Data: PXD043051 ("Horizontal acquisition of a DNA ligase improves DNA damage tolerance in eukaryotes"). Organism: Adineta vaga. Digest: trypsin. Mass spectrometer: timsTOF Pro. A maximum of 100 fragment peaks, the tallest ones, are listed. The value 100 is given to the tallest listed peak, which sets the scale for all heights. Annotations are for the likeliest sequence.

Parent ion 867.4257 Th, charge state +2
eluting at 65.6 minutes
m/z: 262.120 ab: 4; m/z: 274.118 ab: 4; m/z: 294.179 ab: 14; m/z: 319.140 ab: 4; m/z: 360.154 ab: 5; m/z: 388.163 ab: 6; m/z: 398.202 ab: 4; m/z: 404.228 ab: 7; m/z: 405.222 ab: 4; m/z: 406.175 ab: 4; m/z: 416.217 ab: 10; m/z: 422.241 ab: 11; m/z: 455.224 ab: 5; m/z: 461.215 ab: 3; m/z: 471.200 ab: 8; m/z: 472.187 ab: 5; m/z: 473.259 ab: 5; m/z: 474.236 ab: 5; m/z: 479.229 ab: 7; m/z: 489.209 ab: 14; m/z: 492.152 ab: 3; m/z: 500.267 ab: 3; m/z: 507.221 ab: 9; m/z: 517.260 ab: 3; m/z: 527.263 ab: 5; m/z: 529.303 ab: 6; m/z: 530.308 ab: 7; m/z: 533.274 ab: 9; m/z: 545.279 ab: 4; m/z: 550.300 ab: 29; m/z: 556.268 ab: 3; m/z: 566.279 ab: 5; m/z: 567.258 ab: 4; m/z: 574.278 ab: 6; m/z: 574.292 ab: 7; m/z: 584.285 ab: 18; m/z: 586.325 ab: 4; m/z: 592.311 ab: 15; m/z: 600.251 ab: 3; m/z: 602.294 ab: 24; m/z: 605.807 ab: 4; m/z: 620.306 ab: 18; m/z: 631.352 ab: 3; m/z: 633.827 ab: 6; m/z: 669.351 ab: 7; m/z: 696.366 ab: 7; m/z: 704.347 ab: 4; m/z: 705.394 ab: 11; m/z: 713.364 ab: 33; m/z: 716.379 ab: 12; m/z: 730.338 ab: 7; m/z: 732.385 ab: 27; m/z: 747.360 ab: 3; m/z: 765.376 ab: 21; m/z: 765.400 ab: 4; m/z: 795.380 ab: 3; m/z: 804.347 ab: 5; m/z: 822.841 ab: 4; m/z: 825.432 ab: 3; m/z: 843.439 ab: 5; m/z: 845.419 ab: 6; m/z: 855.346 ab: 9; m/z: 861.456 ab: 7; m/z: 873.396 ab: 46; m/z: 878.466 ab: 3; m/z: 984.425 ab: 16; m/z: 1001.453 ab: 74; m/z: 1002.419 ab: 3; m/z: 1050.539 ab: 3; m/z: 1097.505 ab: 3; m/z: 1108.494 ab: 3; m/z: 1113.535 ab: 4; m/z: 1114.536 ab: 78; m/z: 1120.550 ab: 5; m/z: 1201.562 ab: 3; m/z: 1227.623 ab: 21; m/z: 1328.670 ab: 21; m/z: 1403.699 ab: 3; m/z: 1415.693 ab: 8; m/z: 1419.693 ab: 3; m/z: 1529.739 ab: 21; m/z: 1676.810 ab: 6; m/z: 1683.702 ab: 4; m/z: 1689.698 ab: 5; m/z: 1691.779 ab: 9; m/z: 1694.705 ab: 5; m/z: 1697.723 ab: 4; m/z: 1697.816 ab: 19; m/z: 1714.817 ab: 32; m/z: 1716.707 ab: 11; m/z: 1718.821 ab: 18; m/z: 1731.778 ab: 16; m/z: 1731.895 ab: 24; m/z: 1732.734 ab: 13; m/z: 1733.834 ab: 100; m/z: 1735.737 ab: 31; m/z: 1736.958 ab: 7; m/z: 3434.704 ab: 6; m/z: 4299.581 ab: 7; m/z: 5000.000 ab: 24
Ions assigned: 262.120 (b3) | 294.179 (y2) | 319.140 (b4) | 388.163 (b5-H2O) | 404.228 (y3-H2O) | 406.175 (b5) | 422.241 (y3) | 479.229 (a6) | 489.209 (b6-H2O) | 507.221 (b6) | 533.274 (y4-NH3) | 550.300 (y4) | 567.258 (YQQF internal) | 592.311 (a7) | 602.294 (b7-H2O) | 605.807 (y9-NH3²⁺) | 620.306 (b7) | 713.364 (y5) | 765.376 (y13²⁺) | 843.439 (b9-H2O) | 861.456 (b9) | 873.396 (y6) | 984.425 (y7-NH3) | 1001.453 (y7) | 1097.505 (y8-NH3) | 1114.536 (y8) | 1227.623 (y9) | 1328.670 (y10) | 1415.693 (y11) | 1529.739 (y13) | 1676.810 (y14) | 1733.834 (precursor)
Putative peptide: GFGGSTLLQC(cam)YQQFK
Certainty: confident, 99%
Also possible: none found
Modifications: carbamidomethylation on C10; Calculated mass: 1732.8243 Da; Error: +7.2 ppm; Share of listed intensity explained: 55%; Cleavages seen: 13 of 14; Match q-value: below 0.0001; Neutral mass: 1732.837 Da